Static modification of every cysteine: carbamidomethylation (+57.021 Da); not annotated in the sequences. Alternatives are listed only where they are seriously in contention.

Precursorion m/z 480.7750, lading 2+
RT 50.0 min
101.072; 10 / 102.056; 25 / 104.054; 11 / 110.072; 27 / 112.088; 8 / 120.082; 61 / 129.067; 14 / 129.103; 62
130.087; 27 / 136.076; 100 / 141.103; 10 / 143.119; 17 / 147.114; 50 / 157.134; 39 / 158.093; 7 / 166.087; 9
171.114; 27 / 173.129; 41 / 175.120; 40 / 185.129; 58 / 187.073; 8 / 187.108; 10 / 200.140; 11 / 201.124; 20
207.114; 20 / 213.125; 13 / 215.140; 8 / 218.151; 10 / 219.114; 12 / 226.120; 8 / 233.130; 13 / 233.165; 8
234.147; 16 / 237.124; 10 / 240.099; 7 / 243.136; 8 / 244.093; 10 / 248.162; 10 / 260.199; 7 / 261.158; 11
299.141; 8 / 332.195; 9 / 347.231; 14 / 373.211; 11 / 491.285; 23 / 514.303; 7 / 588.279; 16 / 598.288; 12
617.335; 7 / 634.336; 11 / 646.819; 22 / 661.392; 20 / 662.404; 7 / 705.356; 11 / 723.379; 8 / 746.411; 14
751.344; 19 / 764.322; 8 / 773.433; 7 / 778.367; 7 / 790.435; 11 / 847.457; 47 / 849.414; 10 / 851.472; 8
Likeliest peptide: IGEGIGSSLK (confidence 99%)
Chemical formula: C41H73N11O15 | Theoretical neutral mass: 959.5288 Da | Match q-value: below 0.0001 | From protein: Mitochondrial 54S ribosomal protein YmL3 (MRPL3, Q5A798) | Taxon: Candida albicans | Neutral mass: 959.535 Da | Residues the ladder does not order: G4-I5, G6-S7
What each peak is: 102.056 is immonium E | 129.103 is y1-H2O | 130.087 is y1-NH3 | 143.119 is a2 | 147.114 is y1 | 171.114 is b2 | 244.093 is int GEG | 260.199 is y2 | 347.231 is y3 | 491.285 is y5 | 661.392 is y7 | 790.435 is y8 | 847.457 is y9

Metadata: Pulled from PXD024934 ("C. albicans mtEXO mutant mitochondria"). The specimen is from Candida albicans. Sample details: material: isolated mitochondria; extract: FASP trypsin digest. Proteolytic enzyme: trypsin. Note that the data were acquired on LTQ Orbitrap Elite with HCD fragmentation.